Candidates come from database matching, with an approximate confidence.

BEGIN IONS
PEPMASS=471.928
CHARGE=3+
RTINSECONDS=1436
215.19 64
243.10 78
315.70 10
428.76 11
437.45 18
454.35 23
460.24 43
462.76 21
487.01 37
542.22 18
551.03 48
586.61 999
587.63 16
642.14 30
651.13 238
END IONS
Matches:
#1 IEAQVQDAVGKGAK, 99%
Molecular formula: C60H104N18O21; Bond coverage: 5 of 13; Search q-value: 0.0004
Identified fragments: 460.24 is y5, 487.01 is y10++, 551.03 is y11++, 586.61 is y12++, 651.13 is y13++, 243.10 is b2, 215.19 is a2

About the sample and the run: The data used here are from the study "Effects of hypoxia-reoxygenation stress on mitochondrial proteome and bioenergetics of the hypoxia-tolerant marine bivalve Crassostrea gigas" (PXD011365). The sample comes from Magallana gigas. Conditions of this sample: material: gill mitochondria. Digestion enzyme: trypsin. Fragmentation used: CID. Fragment masses are of low resolution, good to about 0.5 m/z.